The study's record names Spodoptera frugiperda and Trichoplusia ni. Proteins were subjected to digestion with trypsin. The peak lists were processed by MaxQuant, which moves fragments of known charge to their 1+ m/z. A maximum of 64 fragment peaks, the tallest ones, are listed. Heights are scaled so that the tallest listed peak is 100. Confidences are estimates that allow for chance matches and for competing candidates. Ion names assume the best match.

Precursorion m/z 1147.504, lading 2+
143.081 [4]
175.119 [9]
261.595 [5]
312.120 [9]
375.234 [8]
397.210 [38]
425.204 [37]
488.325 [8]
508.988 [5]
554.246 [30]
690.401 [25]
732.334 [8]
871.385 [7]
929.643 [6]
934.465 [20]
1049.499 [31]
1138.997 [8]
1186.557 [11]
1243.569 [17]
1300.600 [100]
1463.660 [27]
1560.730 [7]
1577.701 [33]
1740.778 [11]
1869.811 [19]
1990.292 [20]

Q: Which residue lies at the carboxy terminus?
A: Arginine [R].

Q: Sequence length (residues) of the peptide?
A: It contains 20 residues.

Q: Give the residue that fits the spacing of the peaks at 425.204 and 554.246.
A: Gap of 129.042 observed, consistent with residue mass 129.043 for glutamate (E).

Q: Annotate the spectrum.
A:
- y1 +R, 175.119
- y3 +TV, 375.234
- y4 +L, 488.325
- y6 +MA, 690.401
- y8 +ED, 934.465
- y9 +D, 1049.499
- y10 +H, 1186.557
- y11 +G, 1243.569
- y12 +G, 1300.600
- y13 +Y, 1463.660
- y13(2+), 732.334
- y14 +N, 1577.701
- y15 +Y, 1740.778
- y16 +E, 1869.811
- b3 +[Gln->pyro-Glu]-QEA, 312.120
- b4 +I, 425.204
- b5 +E, 554.246
- a4, 397.210
- p-NH3(2+), 1138.997

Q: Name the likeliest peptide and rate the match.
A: [Gln->pyro-Glu]-QEAIEYNYGGHDEDMALTVR
Confidence: confident
Runners-up: nothing close

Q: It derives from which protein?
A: Ubiquitin carboxyl-terminal hydrolase 7 (LOC113492018, A0A7E5V9X9, Trichoplusia ni), residues 507 to 526.

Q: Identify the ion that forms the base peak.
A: The signal at m/z 1300.600 corresponds to y12, namely the last 12 residues (GGHDEDMALTVR), charge 1+.

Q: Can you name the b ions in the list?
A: b3, b4 and b5.

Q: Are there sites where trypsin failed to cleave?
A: No missed sites.